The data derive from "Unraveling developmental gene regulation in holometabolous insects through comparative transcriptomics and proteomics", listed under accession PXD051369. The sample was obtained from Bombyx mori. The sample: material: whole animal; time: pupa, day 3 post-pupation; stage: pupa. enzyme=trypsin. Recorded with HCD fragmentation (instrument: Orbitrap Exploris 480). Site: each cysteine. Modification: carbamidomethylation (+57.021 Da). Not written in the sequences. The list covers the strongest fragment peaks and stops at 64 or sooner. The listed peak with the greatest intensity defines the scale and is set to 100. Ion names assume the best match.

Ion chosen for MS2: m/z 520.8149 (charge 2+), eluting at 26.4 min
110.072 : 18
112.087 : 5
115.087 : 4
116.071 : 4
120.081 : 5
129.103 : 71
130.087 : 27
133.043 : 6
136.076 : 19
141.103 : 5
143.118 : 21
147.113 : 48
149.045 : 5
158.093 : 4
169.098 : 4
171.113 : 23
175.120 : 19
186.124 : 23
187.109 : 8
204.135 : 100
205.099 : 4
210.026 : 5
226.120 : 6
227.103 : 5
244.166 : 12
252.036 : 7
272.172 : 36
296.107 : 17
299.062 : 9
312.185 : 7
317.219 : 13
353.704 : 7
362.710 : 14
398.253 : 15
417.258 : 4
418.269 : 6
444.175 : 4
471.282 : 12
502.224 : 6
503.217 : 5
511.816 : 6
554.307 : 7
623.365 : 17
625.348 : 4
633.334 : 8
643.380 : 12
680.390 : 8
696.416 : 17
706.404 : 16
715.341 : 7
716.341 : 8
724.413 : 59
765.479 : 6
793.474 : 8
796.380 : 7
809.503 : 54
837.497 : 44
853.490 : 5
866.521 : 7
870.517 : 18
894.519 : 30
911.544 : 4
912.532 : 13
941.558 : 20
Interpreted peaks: y1 +K at 147.113; y2 +G at 204.135; y3 +I at 317.219; y4 +T at 418.269; y6 +PQ at 643.380; y8 +AR at 870.517; y9 +A at 941.558; y9^2+ at 471.282; b2 +VA at 171.113; b4 +AR at 398.253; b6 +PQ at 623.365; b6^2+ at 312.185; b7 +T at 724.413; b7^2+ at 362.710; b8 +I at 837.497; b9 +G at 894.519; y1-18 at 129.103; y1-17 at 130.087; y2-18 at 186.124; y2-17 at 187.109; y8-17 at 853.490; b7-18 at 706.404; b7-18^2+ at 353.704; a2 at 143.118; a7 at 696.416; a8 at 809.503; a9 at 866.521; precursor-18^2+ at 511.816; internal PQ at 226.120; imm R-17 at 112.087
Peptide: VAARPQTIGK - 99%
Modifications: none
Theoretical neutral mass: 1039.6138 Da
Precursor mass error: +1.4 ppm
Explained intensity: 71%
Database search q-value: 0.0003
From protein: Microtubule-associated protein RP/EB family member 1 (693103, A0A8R2DNP2)
Location: 158-167
Protein's organism: Bombyx mori
Order taken from the database: A3-R4, P5-Q6